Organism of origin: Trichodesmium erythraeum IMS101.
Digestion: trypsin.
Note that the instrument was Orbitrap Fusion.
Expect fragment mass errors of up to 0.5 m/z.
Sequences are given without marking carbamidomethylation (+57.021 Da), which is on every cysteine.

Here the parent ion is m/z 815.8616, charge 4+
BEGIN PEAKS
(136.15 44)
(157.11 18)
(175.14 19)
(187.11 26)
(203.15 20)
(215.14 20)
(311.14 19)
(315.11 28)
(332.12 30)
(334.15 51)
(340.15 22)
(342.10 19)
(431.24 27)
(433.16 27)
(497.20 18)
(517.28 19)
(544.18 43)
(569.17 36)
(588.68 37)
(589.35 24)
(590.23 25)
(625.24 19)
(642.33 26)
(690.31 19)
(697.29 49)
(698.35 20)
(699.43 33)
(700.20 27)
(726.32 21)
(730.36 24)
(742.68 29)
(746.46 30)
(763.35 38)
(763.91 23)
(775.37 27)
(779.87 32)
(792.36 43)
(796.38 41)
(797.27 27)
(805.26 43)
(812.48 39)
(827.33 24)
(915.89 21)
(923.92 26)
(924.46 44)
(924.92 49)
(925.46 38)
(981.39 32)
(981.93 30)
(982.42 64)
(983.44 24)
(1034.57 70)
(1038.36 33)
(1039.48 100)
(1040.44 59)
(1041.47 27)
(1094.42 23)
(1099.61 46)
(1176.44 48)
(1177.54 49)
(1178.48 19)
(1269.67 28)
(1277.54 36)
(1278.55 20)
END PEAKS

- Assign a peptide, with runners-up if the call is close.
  {"SDMVEYFGEQLDGYTFTTHGWVQSYGSR": "very high"}

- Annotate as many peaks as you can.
  136.15,immonium Y
157.11,y1-H2O
175.14,y1
203.15,b2
334.15,b3
433.16,b4
544.18,b5-H2O
569.17,y5
697.29,y6
698.35,y6 iso1
763.35,y13²⁺
796.38,y7
797.27,y7 iso1
923.92,y16²⁺
981.39,y17²⁺
982.42,y8
983.44,y8 iso1
1038.36,y18²⁺
1039.48,y9
1040.44,y9 iso1
1176.44,y10
1277.54,y11
1278.55,y11 iso1